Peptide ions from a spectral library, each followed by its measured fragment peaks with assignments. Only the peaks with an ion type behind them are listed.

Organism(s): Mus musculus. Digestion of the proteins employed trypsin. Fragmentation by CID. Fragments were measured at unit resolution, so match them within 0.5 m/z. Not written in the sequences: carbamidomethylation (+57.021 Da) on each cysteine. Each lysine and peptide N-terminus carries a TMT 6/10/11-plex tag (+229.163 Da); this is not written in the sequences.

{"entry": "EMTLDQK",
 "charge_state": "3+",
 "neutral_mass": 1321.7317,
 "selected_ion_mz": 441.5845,
 "mz_array": [252.6, 310.2, 343.6, 352.5, 366.8, 376.2, 377.2, 410.1, 435.5, 504.2, 505.1, 591.1, 704.2, 705.2, 819.4],
 "intensity_array": [17, 49, 15, 10, 8, 49, 9, 34, 100, 21, 8, 25, 33, 9, 9],
 "ion": ["y2++", "y3++", "b4-H2O++", "b4++", "y4++", "y1+", "y1+ iso1", "b5++", "precursor-H2O+++", "y2+", "y2+ iso1", "b3+", "b4+", "b4+ iso1", "b5+"]}
Confidence in the match: 90%